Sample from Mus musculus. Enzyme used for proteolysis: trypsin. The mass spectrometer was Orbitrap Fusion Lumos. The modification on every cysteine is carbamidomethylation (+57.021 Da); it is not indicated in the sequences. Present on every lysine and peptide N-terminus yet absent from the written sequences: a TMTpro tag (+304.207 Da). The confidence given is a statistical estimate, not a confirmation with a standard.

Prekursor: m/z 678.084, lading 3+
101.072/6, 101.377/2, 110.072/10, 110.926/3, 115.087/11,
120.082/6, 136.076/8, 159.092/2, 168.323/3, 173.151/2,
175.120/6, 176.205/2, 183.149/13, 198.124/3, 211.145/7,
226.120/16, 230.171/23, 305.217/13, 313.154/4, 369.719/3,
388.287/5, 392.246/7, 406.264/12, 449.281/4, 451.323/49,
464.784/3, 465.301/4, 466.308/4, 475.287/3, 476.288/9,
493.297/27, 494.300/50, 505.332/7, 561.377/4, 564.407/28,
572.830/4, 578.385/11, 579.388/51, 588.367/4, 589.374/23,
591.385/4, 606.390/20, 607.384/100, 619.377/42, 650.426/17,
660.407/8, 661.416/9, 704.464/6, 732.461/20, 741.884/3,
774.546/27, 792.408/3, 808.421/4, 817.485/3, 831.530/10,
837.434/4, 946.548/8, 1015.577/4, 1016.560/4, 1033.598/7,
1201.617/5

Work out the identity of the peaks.
y1	451.323
y2	564.407
y4	774.546
b1	392.246
b2	505.332
b3	619.377
b4	732.461
b5	831.530
b7	1033.598
b7-H2O	1015.577
b7-NH3	1016.560
a3	591.385
a4	704.464
internal SPQ	313.154
imm. Q	101.072
intact tag	305.217

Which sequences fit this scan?
SLNLVDSPQPLLK (prob. 99%)

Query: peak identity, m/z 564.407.
The peak at m/z 564.407 is assigned to y2, which represents the last 2 residues (LK), charge 1+.

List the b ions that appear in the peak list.
b1, b2, b3, b4, b5 and b7.

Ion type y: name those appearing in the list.
y1, y2 and y4.